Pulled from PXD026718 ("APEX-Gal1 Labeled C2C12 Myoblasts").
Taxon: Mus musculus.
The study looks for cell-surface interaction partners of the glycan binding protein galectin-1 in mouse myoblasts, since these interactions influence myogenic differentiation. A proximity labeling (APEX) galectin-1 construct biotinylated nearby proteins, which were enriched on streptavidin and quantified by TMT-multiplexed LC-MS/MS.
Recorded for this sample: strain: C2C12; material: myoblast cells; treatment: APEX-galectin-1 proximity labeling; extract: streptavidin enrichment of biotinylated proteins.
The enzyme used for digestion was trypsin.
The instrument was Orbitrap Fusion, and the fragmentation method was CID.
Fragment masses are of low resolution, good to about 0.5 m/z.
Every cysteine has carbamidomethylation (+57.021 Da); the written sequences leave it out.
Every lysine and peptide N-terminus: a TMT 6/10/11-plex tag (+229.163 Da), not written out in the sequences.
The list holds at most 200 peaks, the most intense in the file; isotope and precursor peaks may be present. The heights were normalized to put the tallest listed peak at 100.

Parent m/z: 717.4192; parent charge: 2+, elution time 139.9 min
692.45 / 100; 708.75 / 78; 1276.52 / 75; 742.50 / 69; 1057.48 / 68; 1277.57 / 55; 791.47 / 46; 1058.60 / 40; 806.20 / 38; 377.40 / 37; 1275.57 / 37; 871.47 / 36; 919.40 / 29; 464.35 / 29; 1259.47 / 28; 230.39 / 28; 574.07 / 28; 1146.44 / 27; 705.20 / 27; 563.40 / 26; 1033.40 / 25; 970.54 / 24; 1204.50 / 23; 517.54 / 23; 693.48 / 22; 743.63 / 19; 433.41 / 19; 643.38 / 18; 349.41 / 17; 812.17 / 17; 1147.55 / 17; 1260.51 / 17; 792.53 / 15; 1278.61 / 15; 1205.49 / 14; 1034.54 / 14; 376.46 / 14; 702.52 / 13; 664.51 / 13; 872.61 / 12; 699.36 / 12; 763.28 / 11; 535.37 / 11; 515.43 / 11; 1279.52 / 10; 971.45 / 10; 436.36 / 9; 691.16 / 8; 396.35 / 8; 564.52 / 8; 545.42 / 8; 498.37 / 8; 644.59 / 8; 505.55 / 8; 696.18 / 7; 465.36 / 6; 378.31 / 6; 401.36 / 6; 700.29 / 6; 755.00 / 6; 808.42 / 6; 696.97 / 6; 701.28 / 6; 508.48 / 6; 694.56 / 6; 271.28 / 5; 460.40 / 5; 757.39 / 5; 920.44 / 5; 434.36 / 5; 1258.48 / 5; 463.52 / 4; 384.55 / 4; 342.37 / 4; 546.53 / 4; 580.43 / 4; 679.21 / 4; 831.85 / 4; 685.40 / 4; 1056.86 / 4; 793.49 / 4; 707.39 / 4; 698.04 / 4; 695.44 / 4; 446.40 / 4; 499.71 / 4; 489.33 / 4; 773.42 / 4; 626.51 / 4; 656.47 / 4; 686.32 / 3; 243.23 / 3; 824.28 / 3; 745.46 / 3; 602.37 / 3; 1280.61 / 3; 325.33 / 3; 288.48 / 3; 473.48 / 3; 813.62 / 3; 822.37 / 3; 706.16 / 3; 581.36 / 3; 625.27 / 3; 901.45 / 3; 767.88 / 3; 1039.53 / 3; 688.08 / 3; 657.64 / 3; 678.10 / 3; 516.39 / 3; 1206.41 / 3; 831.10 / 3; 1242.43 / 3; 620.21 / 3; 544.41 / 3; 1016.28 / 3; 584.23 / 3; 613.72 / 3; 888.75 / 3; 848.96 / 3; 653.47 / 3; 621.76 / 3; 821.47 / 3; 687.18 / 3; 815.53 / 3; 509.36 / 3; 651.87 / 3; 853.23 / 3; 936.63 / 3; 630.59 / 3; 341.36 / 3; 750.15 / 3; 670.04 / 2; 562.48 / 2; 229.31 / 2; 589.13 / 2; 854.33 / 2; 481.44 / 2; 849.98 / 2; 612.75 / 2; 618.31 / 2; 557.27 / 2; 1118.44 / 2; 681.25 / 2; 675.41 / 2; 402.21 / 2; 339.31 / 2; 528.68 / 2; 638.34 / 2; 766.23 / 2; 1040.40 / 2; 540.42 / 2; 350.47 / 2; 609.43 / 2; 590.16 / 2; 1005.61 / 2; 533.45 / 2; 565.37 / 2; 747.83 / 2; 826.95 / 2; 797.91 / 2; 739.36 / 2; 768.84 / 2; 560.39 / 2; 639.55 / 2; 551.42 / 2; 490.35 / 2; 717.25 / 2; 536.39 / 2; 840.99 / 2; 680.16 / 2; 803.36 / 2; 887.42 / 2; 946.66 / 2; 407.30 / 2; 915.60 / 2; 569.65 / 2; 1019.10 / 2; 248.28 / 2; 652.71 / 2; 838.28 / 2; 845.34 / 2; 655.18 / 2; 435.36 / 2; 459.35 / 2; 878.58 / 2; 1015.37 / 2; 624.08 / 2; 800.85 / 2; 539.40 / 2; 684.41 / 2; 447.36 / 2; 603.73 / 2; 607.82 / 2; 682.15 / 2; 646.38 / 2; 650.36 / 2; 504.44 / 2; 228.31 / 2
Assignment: FSVEVQNLLR
Chance of being right: 0.99
Calculated monoisotopic mass: 1432.8241 Da; Mass error: -0.2 ppm; Share of listed intensity explained: 47%; Cleavages seen: 8 of 9; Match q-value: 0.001; Organism: Mus musculus
Explained peaks: 349.41 -> a1 | 377.40 -> b1 | 378.31 -> b1 isotope | 401.36 -> y3 | 402.21 -> y3 isotope | 436.36 -> a2 or y7++ | 464.35 -> b2 | 465.36 -> b2 isotope | 515.43 -> y4 | 516.39 -> y4 isotope | 535.37 -> a3 | 563.40 -> b3 | 564.52 -> b3 isotope | 643.38 -> y5 | 692.45 -> b4 | 693.48 -> b4 isotope | 708.75 -> precursor-H2O++ | 742.50 -> y6 | 743.63 -> y6 isotope | 773.42 -> b5-H2O | 791.47 -> b5 | 792.53 -> b5 isotope | 871.47 -> y7 | 872.61 -> y7 isotope | 901.45 -> b6-H2O | 919.40 -> b6 | 920.44 -> b6 isotope | 970.54 -> y8 | 971.45 -> y8 isotope | 1033.40 -> b7 | 1034.54 -> b7 isotope | 1057.48 -> y9 | 1058.60 -> y9 isotope | 1146.44 -> b8 | 1147.55 -> b8 isotope